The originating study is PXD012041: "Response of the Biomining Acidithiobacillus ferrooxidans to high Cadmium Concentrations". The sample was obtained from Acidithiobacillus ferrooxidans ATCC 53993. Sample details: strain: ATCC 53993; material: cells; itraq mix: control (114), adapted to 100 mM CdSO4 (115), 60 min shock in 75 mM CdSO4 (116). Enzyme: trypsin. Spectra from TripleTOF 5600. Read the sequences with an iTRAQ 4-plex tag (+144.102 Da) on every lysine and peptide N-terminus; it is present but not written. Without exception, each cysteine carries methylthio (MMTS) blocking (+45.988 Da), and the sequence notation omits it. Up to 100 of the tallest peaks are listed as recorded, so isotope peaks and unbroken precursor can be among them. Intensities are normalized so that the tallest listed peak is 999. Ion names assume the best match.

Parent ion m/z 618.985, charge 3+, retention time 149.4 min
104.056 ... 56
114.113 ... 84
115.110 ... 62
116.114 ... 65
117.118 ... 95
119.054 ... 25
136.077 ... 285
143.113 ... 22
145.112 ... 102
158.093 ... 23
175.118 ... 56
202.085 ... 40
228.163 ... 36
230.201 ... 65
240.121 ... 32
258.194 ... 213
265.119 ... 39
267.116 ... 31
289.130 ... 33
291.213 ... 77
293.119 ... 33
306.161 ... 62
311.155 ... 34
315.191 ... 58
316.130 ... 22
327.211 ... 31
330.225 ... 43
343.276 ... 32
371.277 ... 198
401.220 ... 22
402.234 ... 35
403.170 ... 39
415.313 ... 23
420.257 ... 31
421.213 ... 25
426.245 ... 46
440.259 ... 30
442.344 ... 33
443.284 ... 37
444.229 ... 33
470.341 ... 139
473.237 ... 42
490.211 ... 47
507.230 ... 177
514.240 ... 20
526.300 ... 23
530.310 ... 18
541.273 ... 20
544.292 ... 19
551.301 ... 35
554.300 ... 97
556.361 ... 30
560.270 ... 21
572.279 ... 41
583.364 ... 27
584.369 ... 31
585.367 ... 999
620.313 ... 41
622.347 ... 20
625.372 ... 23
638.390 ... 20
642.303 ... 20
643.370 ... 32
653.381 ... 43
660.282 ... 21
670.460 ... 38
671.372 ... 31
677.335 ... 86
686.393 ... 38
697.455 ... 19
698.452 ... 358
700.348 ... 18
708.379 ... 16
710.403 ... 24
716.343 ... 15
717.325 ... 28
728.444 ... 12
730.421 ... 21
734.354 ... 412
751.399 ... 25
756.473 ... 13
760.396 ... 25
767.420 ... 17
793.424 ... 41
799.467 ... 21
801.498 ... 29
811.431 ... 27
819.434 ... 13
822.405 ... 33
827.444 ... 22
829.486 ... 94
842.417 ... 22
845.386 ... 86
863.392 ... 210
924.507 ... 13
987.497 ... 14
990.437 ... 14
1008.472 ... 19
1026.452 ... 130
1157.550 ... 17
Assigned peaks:
m/z 175.118: y1
m/z 306.161: y2
m/z 507.230: y4
m/z 677.335: y6
m/z 734.354: y7
m/z 863.392: y8
m/z 1026.452: y9
m/z 258.194: b1
m/z 371.277: b2
m/z 470.341: b3
m/z 585.367: b4
m/z 698.452: b5
m/z 829.486: b6
m/z 158.093: y1-NH3
m/z 289.130: y2-NH3
m/z 403.170: y3-NH3
m/z 490.211: y4-NH3
m/z 716.343: y7-H2O
m/z 717.325: y7-NH3
m/z 845.386: y8-H2O
m/z 1008.472: y9-H2O
m/z 230.201: a1
m/z 343.276: a2
m/z 442.344: a3
m/z 670.460: a5
m/z 801.498: a6
m/z 136.077: imm(Y)
m/z 114.113: reporter ion
m/z 115.110: reporter ion
m/z 116.114: reporter ion
m/z 117.118: reporter ion
Candidate: LIVDLMYEGGISNMR
Reliability: very strong, 99%
Modified residues: only the fixed ones
Molecular formula: C78[13C]3H135N20[15N]O24S2
Monoisotopic mass: 1853.9501 Da
Cleavages seen: 12 of 14
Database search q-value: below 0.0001
Species: Acidithiobacillus ferrooxidans
Neutral mass: 1853.933 Da
Stretches of unproven order: G10-I11, S12-N13